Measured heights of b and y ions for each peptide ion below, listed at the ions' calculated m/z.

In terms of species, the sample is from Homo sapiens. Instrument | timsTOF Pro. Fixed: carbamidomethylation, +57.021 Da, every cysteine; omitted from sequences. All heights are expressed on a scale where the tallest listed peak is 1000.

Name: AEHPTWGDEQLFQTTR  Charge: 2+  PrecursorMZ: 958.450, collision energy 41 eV
<mz>338.146</mz><i>1000</i> "b3",<mz>505.273</mz><i>190</i> "y4",<mz>652.341</mz><i>667</i> "y5",<mz>893.484</mz><i>714</i> "y7",<mz>894.374</mz><i>683</i> "b8",<mz>1022.527</mz><i>159</i> "y8"

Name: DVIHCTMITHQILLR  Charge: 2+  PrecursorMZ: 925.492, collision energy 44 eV
<mz>465.246</mz><i>366</i> "b4",<mz>514.371</mz><i>704</i> "y4",<mz>625.276</mz><i>704</i> "b5",<mz>642.430</mz><i>1000</i> "y5",<mz>779.489</mz><i>169</i> "y6",<mz>857.364</mz><i>521</i> "b7",<mz>880.536</mz><i>352</i> "y7",<mz>970.448</mz><i>465</i> "b8",<mz>993.620</mz><i>605</i> "y8",<mz>1124.661</mz><i>563</i> "y9"
<mz>1225.708</mz><i>437</i> "y10"

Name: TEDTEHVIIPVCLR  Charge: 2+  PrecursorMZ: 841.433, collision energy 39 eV
<mz>288.203</mz><i>195</i> "y2",<mz>346.124</mz><i>328</i> "b3",<mz>447.172</mz><i>297</i> "b4",<mz>448.234</mz><i>820</i> "y3",<mz>547.302</mz><i>359</i> "y4",<mz>576.215</mz><i>594</i> "b5",<mz>644.355</mz><i>1000</i> "y5",<mz>713.274</mz><i>78</i> "b6",<mz>757.439</mz><i>547</i> "y6",<mz>812.342</mz><i>297</i> "b7"
<mz>870.523</mz><i>461</i> "y7",<mz>925.426</mz><i>289</i> "b8",<mz>969.591</mz><i>352</i> "y8",<mz>1038.510</mz><i>531</i> "b9"

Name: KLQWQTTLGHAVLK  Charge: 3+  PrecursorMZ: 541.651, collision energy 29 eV
<mz>260.197</mz><i>583</i> "y2",<mz>284.184</mz><i>639</i> "y5++",<mz>312.695</mz><i>667</i> "y6++",<mz>359.265</mz><i>769</i> "y3",<mz>369.237</mz><i>667</i> "y7++",<mz>370.245</mz><i>621</i> "b3",<mz>393.219</mz><i>454</i> "b6++",<mz>430.302</mz><i>481</i> "y4",<mz>528.795</mz><i>759</i> "b9++",<mz>534.314</mz><i>204</i> "y10++"
<mz>556.324</mz><i>426</i> "b4",<mz>567.361</mz><i>398</i> "y5",<mz>597.325</mz><i>491</i> "b10++",<mz>624.383</mz><i>565</i> "y6",<mz>627.354</mz><i>509</i> "y11++",<mz>632.844</mz><i>481</i> "b11++",<mz>682.378</mz><i>1000</i> "b12++",<mz>684.383</mz><i>407</i> "b5",<mz>691.383</mz><i>361</i> "y12++",<mz>737.467</mz><i>629</i> "y7"
<mz>738.920</mz><i>500</i> "b13++",<mz>747.925</mz><i>204</i> "y13++",<mz>785.430</mz><i>787</i> "b6",<mz>838.515</mz><i>333</i> "y8",<mz>886.478</mz><i>204</i> "b7",<mz>939.562</mz><i>565</i> "y9",<mz>1056.584</mz><i>611</i> "b9",<mz>1067.621</mz><i>574</i> "y10"

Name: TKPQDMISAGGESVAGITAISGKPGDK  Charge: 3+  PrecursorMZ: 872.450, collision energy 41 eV
<mz>228.134</mz><i>60</i> "b4++",<mz>230.150</mz><i>200</i> "b2",<mz>262.140</mz><i>207</i> "y2",<mz>319.161</mz><i>81</i> "y3",<mz>327.203</mz><i>76</i> "b3",<mz>401.227</mz><i>217</i> "y8++",<mz>407.710</mz><i>101</i> "b7++",<mz>416.214</mz><i>818</i> "y4",<mz>436.745</mz><i>145</i> "y9++",<mz>451.226</mz><i>25</i> "b8++"
<mz>455.261</mz><i>161</i> "b4",<mz>487.269</mz><i>454</i> "y10++",<mz>515.255</mz><i>277</i> "b10++",<mz>543.766</mz><i>55</i> "b11++",<mz>543.811</mz><i>131</i> "y11++",<mz>544.309</mz><i>355</i> "y5",<mz>570.288</mz><i>219</i> "b5",<mz>572.322</mz><i>408</i> "y12++",<mz>601.330</mz><i>638</i> "y6",<mz>607.841</mz><i>369</i> "y13++"
<mz>608.287</mz><i>210</i> "b12++",<mz>651.803</mz><i>350</i> "b13++",<mz>657.375</mz><i>171</i> "y14++",<mz>688.362</mz><i>1000</i> "y7",<mz>700.891</mz><i>355</i> "y15++",<mz>701.329</mz><i>399</i> "b6",<mz>701.338</mz><i>302</i> "b14++",<mz>736.856</mz><i>173</i> "b15++",<mz>765.367</mz><i>509</i> "b16++",<mz>765.412</mz><i>81</i> "y16++"
<mz>793.923</mz><i>51</i> "y17++",<mz>801.446</mz><i>799</i> "y8",<mz>814.413</mz><i>318</i> "b7",<mz>821.909</mz><i>124</i> "b17++",<mz>822.434</mz><i>65</i> "y18++",<mz>857.952</mz><i>94</i> "y19++",<mz>872.433</mz><i>152</i> "b18++",<mz>872.484</mz><i>516</i> "y9",<mz>901.445</mz><i>152</i> "b8",<mz>901.468</mz><i>348</i> "y20++"
<mz>907.951</mz><i>53</i> "b19++",<mz>958.010</mz><i>228</i> "y21++",<mz>964.493</mz><i>124</i> "b20++",<mz>972.482</mz><i>117</i> "b9",<mz>973.531</mz><i>753</i> "y10",<mz>1008.009</mz><i>104</i> "b21++",<mz>1023.530</mz><i>23</i> "y22++",<mz>1029.503</mz><i>152</i> "b10",<mz>1081.044</mz><i>180</i> "y23++",<mz>1086.525</mz><i>113</i> "b11"
<mz>1086.615</mz><i>65</i> "y11",<mz>1100.568</mz><i>115</i> "b23++",<mz>1143.637</mz><i>412</i> "y12",<mz>1145.073</mz><i>104</i> "y24++",<mz>1149.094</mz><i>67</i> "b24++",<mz>1177.605</mz><i>159</i> "b25++",<mz>1193.600</mz><i>237</i> "y25++",<mz>1214.674</mz><i>168</i> "y13",<mz>1215.567</mz><i>97</i> "b12",<mz>1235.118</mz><i>85</i> "b26++"
<mz>1257.647</mz><i>101</i> "y26++",<mz>1302.599</mz><i>48</i> "b13",<mz>1313.742</mz><i>65</i> "y14",<mz>1400.774</mz><i>117</i> "y15",<mz>1401.668</mz><i>46</i> "b14",<mz>1472.705</mz><i>81</i> "b15",<mz>1642.811</mz><i>62</i> "b17",<mz>1643.860</mz><i>104</i> "y18"

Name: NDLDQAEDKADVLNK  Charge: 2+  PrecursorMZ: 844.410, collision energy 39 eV
<mz>343.161</mz><i>1000</i> "b3",<mz>374.240</mz><i>670</i> "y3",<mz>458.188</mz><i>461</i> "b4",<mz>473.308</mz><i>297</i> "y4",<mz>586.247</mz><i>286</i> "b5",<mz>588.335</mz><i>110</i> "y5",<mz>657.284</mz><i>539</i> "b6",<mz>659.372</mz><i>297</i> "y6",<mz>786.326</mz><i>110</i> "b7",<mz>787.467</mz><i>220</i> "y7"
<mz>901.353</mz><i>428</i> "b8",<mz>902.494</mz><i>505</i> "y8",<mz>1031.537</mz><i>857</i> "y9",<mz>1102.574</mz><i>670</i> "y10",<mz>1215.512</mz><i>308</i> "b11",<mz>1314.581</mz><i>220</i> "b12",<mz>1345.659</mz><i>220</i> "y12"